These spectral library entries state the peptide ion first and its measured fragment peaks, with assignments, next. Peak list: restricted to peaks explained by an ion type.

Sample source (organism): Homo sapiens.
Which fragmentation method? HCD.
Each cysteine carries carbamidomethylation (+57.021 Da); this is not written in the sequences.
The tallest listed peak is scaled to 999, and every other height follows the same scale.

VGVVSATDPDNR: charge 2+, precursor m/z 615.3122
129.103 / 33 = a2, 157.098 / 120 = b2, 159.113 / 19 = int. VS-CO, 169.098 / 16 = int. VS-H2O
171.150 / 78 = int. VV-CO, 175.120 / 36 = y1, 187.109 / 44 = int. VS, 199.145 / 43 = int. VV
228.172 / 24 = a3, 256.167 / 623 = b3, 272.137 / 37 = y2-NH3, 289.163 / 368 = y2
327.240 / 152 = a4, 343.199 / 67 = int. GVVS, 355.235 / 63 = b4, 424.258 / 22 = b5-H2O
429.193 / 17 = y8-H2O 2+, 442.269 / 16 = b5, 478.727 / 28 = y9-H2O 2+, 484.217 / 32 = y4-NH3
487.732 / 17 = y9 2+, 495.294 / 22 = b6-H2O, 501.244 / 916 = y4, 513.306 / 15 = b6
606.305 / 16 = parent-H2O 2+, 717.319 / 289 = y6, 770.351 / 21 = y7-H2O, 788.356 / 323 = y7
857.378 / 72 = y8-H2O, 875.388 / 999 = y8, 956.446 / 20 = y9-H2O, 974.457 / 380 = y9
1073.536 / 17 = y10, 1130.557 / 54 = y11
Est. probability: 99%